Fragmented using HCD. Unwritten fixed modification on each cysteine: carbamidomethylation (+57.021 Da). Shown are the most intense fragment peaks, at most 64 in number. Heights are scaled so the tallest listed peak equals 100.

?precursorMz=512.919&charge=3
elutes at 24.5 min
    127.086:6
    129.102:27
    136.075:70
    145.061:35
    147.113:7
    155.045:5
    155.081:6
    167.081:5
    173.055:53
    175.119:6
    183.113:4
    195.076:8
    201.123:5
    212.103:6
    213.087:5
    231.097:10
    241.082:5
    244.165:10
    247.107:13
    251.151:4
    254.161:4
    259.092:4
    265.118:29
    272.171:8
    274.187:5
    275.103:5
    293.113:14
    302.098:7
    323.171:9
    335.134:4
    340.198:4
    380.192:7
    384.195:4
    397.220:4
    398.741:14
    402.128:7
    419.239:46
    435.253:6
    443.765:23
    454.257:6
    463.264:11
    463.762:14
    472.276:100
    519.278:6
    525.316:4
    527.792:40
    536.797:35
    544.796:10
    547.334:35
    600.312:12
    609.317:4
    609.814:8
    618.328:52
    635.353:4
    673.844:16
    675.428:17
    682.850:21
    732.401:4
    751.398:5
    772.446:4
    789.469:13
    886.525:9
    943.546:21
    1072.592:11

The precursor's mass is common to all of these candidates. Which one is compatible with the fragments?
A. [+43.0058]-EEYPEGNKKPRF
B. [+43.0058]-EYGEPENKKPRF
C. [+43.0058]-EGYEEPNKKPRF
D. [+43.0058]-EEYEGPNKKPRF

Pick D, [+43.0058]-EEYEGPNKKPRF. Matches among the b and y ions: 10 for A, 6 for B, 8 for C and 14 for D.

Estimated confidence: 0.99
Fragment ions: 127.086 is GP-CO internal, 136.075 is imm. Y, 145.061 is a1, 155.081 is GP internal, 173.055 is b1, 212.103 is PN internal, 254.161 is PR internal, 265.118 is EY-CO internal, 275.103 is EY-H2O internal, 293.113 is EY internal, 302.098 is b2, 340.198 is PNK internal, 397.220 is GPNK internal, 419.239 is y3, 435.253 is y7-NH3++, 443.765 is y7++, 463.762 is y8-NH3++, 472.276 is y8++, 527.792 is y9-H2O++, 536.797 is y9++, 547.334 is y4, 609.317 is y10-H2O++, 609.814 is y10-NH3++, 618.328 is y10++, 673.844 is y11-H2O++, 675.428 is y5, 682.850 is y11++, 772.446 is y6-NH3, 789.469 is y6, 886.525 is y7, 943.546 is y8, 1072.592 is y9